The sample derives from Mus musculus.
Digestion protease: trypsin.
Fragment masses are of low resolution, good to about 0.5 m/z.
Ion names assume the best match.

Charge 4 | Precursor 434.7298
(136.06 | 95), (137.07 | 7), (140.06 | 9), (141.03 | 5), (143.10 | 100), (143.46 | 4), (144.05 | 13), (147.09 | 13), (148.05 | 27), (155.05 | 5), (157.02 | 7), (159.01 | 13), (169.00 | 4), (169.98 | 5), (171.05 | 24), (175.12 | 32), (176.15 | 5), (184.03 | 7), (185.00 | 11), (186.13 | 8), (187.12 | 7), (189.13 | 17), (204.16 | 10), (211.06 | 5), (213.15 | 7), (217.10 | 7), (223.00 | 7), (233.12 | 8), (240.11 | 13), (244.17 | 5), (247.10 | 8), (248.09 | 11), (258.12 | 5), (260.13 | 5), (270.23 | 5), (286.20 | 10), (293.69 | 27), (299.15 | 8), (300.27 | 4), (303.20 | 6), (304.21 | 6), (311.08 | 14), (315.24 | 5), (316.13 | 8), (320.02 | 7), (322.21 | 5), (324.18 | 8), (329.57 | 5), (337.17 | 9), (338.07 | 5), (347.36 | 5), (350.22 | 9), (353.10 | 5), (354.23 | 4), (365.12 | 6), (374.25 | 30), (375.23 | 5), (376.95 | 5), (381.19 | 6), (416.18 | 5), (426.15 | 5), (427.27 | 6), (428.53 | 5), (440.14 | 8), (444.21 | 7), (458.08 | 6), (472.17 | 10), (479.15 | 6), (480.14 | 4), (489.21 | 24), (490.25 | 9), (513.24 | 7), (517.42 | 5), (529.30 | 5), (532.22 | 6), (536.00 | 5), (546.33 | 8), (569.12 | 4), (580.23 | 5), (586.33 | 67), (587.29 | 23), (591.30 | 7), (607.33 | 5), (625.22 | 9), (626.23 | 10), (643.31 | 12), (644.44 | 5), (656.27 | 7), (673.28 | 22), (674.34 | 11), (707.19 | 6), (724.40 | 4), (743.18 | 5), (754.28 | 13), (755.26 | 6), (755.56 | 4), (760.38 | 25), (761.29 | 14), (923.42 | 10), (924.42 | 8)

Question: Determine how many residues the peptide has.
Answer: Peptide length = 16 residues.

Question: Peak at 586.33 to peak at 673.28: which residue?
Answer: Difference 86.95, in line with serine (S) (residue mass 87.03).

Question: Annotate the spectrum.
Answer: 175.12 -> y1 | 303.20 -> y2 | 374.25 -> y3 | 489.21 -> y4 | 586.33 -> y5 | 293.69 -> y5^2+ | 673.28 -> y6 | 337.17 -> y6^2+ | 760.38 -> y7 | 923.42 -> y8 | 171.05 -> b2 | 258.12 -> b3 | 532.22 -> b10^2+ | 286.20 -> y2-NH3 | 240.11 -> b3-H2O | 143.10 -> a2 | 136.06 -> immonium Y | 375.23 -> y3 M+1 | 490.25 -> y4 M+1 | 587.29 -> y5 M+1 | 674.34 -> y6 M+1 | 761.29 -> y7 M+1 | 924.42 -> y8 M+1

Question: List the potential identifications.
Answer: AVSEKLGQYSSPDAKR
Match confidence: 99%

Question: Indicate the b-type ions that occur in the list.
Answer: b2, b3 and b10.